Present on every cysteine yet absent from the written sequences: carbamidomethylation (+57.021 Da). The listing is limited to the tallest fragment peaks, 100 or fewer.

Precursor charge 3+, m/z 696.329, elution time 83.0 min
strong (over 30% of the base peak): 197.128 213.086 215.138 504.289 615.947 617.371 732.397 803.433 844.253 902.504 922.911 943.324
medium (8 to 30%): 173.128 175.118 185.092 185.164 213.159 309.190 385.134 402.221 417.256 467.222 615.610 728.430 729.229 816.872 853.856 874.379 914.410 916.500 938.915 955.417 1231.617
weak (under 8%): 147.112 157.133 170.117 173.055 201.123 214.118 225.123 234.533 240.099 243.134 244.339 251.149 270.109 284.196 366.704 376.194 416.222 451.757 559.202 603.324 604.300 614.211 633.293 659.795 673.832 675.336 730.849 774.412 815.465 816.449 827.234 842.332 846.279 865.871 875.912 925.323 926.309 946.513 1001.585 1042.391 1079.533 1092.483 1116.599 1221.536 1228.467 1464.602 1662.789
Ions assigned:
215.138  a2
803.433  y7
732.397  y6
617.371  y5
902.504  y8
504.289  y4
615.947  y17^3 isotope
922.911  y17^2
213.086  internal PD
615.610  y17^3
816.872  y15^2
874.379  y16^2
385.134  internal PDGD
402.221  y7^2
309.190  y5^2
173.128  internal IS-CO
1231.617  y11
417.256  y3
914.410  y17-NH3^2
185.092  internal PD-CO
865.871  y16-NH3^2
201.123  internal IS
730.849  y13^2
1001.585  y9
243.134  b2
147.112  y1
451.757  y8^2
173.055  internal DG
1116.599  y10
673.832  y12^2
270.109  internal PDG
225.123  b2-H2O
366.704  y6^2
Candidate: ELPDGDNDDDVVADISNRK (good)
PTMs: none
Intensity explained: 62%
Bonds covered: 15 of 18
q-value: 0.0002
Precursor neutral mass: 2085.965 Da
Specificity: one end was not made by the enzyme
Order taken from the database: E1-L2, G5-D6, N17-R18

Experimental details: Origin (species): Mus musculus. The sample: strain: Pkd1 flox/flox; Pax8rtTA; TetOCre; material: primary kidney cell culture; extract: anti-Anks3 immunoprecipitate, 75 kDa gel band. Proteins were digested with trypsin. MS used: Q Exactive Plus.